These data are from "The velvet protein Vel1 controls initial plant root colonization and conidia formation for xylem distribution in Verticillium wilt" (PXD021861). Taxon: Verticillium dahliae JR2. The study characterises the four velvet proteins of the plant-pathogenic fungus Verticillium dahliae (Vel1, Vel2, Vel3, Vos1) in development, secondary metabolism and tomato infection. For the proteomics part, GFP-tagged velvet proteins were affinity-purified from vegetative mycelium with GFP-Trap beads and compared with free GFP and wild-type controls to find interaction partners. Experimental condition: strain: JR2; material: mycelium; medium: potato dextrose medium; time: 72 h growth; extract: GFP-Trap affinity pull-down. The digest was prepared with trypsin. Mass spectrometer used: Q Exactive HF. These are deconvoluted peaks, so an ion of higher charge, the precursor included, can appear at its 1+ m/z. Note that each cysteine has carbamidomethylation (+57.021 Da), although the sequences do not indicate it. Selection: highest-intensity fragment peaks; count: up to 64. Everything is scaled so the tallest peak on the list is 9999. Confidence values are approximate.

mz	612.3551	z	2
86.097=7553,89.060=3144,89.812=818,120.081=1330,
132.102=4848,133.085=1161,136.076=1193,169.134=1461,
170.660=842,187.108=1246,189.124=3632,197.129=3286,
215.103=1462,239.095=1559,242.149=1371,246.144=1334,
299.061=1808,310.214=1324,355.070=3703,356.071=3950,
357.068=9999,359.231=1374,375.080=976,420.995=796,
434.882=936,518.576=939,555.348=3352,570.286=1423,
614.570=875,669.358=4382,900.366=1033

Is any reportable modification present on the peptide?
Modifications to report: none.

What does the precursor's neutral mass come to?
1222.696 Da, where the mass equals 2 times (m/z − 1.00728).

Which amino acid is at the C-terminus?
Leucine or isoleucine (L/I).

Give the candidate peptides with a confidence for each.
{"DVLQNVPVIGGL": "99%"}

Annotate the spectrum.
  86.097 imm. L/I
  132.102 y1
  169.134 int(VP-CO)
  187.108 a2
  189.124 y2
  197.129 int(VP)
  215.103 b2
  242.149 int(LQ)
  246.144 y3
  310.214 int(PVI)
  359.231 y4
  555.348 y6
  570.286 b5
  669.358 b6

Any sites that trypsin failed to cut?
It has none.

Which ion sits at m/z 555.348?
The peak at m/z 555.348 is assigned to y6, which represents the last 6 residues (PVIGGL), charge 1+.